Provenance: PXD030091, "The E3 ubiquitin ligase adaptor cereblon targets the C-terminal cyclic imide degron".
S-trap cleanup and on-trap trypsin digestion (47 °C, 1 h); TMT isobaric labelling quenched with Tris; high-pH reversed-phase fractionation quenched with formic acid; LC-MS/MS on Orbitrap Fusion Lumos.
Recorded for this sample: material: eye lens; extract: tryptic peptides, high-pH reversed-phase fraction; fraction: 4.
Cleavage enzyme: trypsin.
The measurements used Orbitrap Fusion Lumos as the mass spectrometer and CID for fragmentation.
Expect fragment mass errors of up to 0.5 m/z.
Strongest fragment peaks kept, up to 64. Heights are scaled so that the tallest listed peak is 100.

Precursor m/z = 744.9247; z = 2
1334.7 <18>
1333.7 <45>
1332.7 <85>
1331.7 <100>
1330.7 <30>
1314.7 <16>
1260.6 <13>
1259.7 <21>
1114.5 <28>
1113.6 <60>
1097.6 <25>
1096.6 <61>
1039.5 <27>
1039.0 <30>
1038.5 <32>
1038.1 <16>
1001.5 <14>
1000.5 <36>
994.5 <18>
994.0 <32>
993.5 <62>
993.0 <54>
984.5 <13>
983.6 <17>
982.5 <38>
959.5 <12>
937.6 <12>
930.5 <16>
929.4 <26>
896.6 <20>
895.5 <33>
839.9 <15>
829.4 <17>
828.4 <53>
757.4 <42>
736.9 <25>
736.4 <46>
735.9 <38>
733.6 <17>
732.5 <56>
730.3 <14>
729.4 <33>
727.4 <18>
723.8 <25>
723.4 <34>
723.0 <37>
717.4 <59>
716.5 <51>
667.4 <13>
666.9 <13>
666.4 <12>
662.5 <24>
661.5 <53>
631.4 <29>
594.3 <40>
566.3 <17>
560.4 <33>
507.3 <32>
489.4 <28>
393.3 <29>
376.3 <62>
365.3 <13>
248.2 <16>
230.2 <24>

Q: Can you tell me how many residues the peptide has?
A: It contains 9 residues.

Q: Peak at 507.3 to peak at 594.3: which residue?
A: Measured gap 87.0 versus residue mass 87.0: a match to serine (S).

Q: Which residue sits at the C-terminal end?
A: K, lysine.

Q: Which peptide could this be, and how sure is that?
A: [+229.1629]-YNSYATALK[+229.1629]
Estimated confidence: almost certain

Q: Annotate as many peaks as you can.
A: a1 = 365.3; y1 = 376.3; b1 = 393.3; y2 = 489.4; b2 = 507.3; y3 = 560.4; a3 = 566.3; b3 = 594.3; y4 = 661.5; y4 13C = 662.5; y5 = 732.5; y5 13C = 733.6; precursor-H2O++ = 735.9; b4 = 757.4; b5 = 828.4; b5 13C = 829.4; y6 = 895.5; y6 13C = 896.6; b6 = 929.4; b6 13C = 930.5; y7 = 982.5; y7 13C = 983.6; b7 = 1000.5; b7 13C = 1001.5; y8 = 1096.6; y8 13C = 1097.6; b8 = 1113.6; b8 13C = 1114.5